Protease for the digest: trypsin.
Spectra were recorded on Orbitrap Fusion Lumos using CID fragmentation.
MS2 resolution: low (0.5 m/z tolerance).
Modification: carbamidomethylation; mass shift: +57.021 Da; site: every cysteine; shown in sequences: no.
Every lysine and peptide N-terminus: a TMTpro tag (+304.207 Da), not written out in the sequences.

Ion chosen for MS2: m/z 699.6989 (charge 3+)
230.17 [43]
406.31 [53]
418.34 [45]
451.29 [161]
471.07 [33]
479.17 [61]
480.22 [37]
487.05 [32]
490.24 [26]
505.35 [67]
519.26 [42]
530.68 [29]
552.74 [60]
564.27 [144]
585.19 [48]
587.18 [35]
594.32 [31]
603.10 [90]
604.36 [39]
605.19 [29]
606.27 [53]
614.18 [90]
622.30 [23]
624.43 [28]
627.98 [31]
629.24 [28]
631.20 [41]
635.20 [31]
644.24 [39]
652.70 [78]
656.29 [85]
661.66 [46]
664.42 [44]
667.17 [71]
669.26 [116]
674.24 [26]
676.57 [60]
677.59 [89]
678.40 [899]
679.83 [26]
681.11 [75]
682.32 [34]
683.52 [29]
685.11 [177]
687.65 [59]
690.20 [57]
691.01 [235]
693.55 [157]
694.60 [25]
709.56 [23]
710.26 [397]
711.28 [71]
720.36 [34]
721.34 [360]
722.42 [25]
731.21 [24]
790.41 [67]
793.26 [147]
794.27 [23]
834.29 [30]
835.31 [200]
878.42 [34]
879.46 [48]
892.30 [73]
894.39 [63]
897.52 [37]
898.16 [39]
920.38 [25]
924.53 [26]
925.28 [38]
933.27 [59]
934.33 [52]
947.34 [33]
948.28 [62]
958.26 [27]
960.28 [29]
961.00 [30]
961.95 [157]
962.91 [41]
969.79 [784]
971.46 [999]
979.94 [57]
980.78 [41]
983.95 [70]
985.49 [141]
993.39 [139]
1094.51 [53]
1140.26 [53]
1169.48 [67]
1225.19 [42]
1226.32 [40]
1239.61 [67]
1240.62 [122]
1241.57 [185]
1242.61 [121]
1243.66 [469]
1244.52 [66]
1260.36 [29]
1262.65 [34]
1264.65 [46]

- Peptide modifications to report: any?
  No reportable modification.

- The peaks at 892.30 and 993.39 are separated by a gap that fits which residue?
  Observed difference: 101.09. Matching residue: threonine (T). Residue mass: 101.05.

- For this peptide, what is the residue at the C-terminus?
  It is arginine (R).

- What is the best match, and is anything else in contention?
  ARVPQTFTVDCSQAGR 99%

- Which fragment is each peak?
  - 678.40: y6+
- 685.11: y12++
- 710.26: b10++
- 793.26: y7+
- 794.27: y7+ 13C
- 892.30: y8+
- 961.95: b15++
- 993.39: y9+
- 1241.57: y11+
- 1242.61: y11+ 13C

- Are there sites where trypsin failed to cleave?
  1 left uncut: after R2.

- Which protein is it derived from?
  Filamin-C (FLNC, Q14315), residues 1459 to 1474.

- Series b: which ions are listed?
  b10 and b15.